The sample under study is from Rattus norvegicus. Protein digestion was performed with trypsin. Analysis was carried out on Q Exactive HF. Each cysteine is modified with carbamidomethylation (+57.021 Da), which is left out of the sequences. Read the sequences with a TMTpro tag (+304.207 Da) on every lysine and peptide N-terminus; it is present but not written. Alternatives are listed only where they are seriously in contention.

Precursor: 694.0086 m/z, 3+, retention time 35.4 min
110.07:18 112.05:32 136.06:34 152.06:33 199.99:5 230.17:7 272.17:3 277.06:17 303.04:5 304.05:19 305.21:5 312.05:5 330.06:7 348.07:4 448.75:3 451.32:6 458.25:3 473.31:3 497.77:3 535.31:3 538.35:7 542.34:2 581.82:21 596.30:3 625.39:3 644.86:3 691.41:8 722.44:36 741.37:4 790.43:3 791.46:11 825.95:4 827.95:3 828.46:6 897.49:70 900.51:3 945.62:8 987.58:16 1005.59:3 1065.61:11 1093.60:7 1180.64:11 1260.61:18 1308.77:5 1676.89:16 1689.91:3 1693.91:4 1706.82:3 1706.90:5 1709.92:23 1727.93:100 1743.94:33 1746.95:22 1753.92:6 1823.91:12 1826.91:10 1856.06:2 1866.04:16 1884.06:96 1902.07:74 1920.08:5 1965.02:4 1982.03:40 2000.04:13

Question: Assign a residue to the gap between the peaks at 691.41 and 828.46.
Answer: With a residue mass of 137.06, histidine (H) matches the gap of 137.05.

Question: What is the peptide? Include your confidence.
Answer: TERHS[+79.9663]PVS[+79.9663]PSSK (confidence 99%)

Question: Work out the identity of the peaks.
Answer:
110.07 → imm H
305.21 → whole tag
451.32 → y1
497.77 → b6-H3PO4++
535.31 → b2
538.35 → y2
596.30 → b7++
625.39 → y3
691.41 → b3
722.44 → y4
791.46 → y5-H3PO4
828.46 → b4
897.49 → b5-H3PO4
987.58 → y7-H3PO4
1093.60 → b7-H3PO4
1260.61 → b8-H3PO4

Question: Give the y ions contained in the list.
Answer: y1, y2, y3 and y4.

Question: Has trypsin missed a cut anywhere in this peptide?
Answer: 1, namely after R3.